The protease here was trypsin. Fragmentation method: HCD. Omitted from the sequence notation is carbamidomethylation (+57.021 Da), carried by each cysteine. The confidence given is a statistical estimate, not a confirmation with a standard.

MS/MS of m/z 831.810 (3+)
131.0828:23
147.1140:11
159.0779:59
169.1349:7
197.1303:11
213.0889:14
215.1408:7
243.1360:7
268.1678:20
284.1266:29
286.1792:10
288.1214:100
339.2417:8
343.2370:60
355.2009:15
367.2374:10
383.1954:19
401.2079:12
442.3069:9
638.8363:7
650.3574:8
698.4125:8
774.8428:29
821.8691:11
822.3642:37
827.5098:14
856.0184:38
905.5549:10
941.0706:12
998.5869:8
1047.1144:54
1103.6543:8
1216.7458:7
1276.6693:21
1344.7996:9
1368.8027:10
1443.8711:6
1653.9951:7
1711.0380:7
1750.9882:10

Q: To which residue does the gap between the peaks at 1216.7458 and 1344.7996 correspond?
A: The spacing of 128.0538 matches glutamine (Q), whose residue mass is 128.0586.

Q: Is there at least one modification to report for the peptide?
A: None to report.

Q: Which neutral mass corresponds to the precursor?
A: 2492.408 Da, the result of (m/z minus 1.00728) times 3.

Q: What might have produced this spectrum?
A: SAELPDAVGPIVQLQEKLYVPVK, probability 0.99

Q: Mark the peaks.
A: b(3)+ (288.1214), y(3)+ (343.2370), b(2)+ (159.0779), y(19)++ (1047.1144), y(15)++ (856.0184), int(PDA) (284.1266), a(2)+ (131.0828), int(GPI) (268.1678), b(4)-H2O+ (383.1954), int(PD) (213.0889), y(14)++ (827.5098), y(17)++ (941.0706), b(4)+ (401.2079), y(1)+ (147.1140), int(VP) (197.1303), y(16)++ (905.5549), int(VGPI) (367.2374), y(4)+ (442.3069), y(11)+ (1344.7996), y(9)+ (1103.6543), y(18)++ (998.5869), int(EL) (243.1360), y(15)+ (1711.0380), y(10)+ (1216.7458), int(EL-CO) (215.1408), int(VP-CO) (169.1349), y(14)+ (1653.9951), y(12)+ (1443.8711)

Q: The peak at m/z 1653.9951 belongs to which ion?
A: mz=1653.9951; ion=y(14)+; description=the last 14 residues (PIVQLQEKLYVPVK), charge 1+